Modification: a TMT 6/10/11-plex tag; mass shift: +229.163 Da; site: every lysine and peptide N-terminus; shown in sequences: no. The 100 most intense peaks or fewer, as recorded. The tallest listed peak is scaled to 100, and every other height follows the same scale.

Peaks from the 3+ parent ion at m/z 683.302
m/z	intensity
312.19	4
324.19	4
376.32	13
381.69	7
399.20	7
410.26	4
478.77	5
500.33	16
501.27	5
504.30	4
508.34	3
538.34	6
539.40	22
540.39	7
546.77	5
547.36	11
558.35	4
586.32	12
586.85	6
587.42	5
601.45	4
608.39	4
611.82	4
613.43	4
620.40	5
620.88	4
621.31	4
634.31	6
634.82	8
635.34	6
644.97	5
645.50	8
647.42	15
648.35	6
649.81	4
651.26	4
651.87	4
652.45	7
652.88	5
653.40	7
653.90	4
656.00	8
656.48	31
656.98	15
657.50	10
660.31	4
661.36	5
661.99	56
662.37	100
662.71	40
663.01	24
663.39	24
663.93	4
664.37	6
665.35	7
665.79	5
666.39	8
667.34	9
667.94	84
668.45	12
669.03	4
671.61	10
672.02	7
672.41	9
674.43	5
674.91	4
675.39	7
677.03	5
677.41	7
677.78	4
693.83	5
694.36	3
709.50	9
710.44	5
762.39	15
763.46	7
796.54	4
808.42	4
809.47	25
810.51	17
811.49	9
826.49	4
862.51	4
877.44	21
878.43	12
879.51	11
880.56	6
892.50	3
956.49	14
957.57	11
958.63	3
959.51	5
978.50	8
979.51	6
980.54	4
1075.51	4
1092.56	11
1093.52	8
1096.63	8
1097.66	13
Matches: {"SMVDFM[Oxidation]NTDN[Deamidated]FTSHR": "firm, 98%"}
Modifications: oxidation on M6 and deamidation on N10; Monoisotopic mass: 2046.8978 Da; Backbone bonds with an ion: 11 of 14; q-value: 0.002; Protein match: Noelin (Olfm1, O88998); Location: 279-293; Protein's organism: Mus musculus; Order not shown by the fragments: S1-V3, H14-R15
Marked peaks:
312.19,y2
399.20,y3
500.33,y4
647.42,y5
762.39,y6
877.44,y7
978.50,y8
1092.56,y9
546.77,y9^2
693.83,y11^2
547.36,b3
662.37,b4
809.47,b5
956.49,b6
586.32,b8^2
501.27,y4 M+1
648.35,y5 M+1
763.46,y6 M+1
878.43,y7 M+1
979.51,y8 M+1
1093.52,y9 M+1

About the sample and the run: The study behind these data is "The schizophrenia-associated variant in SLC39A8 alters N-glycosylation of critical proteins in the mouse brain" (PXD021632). The specimen is from Mus musculus. The sample: material: cerebral cortex; time: adult; extract: N-glycopeptides (HILIC and multi-lectin enrichment, PNGase F deglycosylated); fraction: 9. Cleaved with trypsin. Spectra were acquired by CID fragmentation; the instrument was Orbitrap Fusion Lumos. Low-resolution MS/MS; allow 0.5 m/z on fragment masses.